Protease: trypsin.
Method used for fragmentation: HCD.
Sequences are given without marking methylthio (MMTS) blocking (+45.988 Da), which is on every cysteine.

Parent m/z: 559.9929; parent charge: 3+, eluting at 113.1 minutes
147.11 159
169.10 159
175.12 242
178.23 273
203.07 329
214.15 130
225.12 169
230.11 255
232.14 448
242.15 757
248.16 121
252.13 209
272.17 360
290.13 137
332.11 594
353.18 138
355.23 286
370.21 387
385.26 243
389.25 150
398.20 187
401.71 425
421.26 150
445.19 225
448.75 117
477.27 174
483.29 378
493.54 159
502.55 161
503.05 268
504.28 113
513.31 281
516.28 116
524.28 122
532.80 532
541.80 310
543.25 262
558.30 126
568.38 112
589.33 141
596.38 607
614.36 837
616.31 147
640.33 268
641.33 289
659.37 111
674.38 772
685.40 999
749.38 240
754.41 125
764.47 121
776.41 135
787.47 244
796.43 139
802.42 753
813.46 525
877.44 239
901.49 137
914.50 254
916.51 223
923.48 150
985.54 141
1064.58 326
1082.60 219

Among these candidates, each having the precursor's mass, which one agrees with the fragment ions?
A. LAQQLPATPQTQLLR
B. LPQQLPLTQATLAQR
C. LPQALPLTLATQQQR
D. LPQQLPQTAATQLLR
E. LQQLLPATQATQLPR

Choice E, LQQLLPATQATQLPR. Ion types: b and y; matched: 1 for A, 2 for B, 1 for C, 1 for D and 16 for E.

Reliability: firm
Ion assignments:
ion	m/z
y6	685.40
y5	614.36
b2	242.15
b5	596.38
y10-H2O^2+	532.80
y7	813.46
b3	370.21
b4	483.29
y2	272.17
y10-H2O	1064.58
y10^2+	541.80
int. QLL	355.23
y4	513.31
int. TQ	230.11
y8	914.50
y3	385.26
y1	175.12
y10	1082.60
int. PATQ	398.20
b2-NH3	225.12
int. PA	169.10
y9	985.54
y7-NH3	796.43
b3-NH3	353.18
a2	214.15
b7	764.47
y8-H2O^2+	448.75
a5	568.38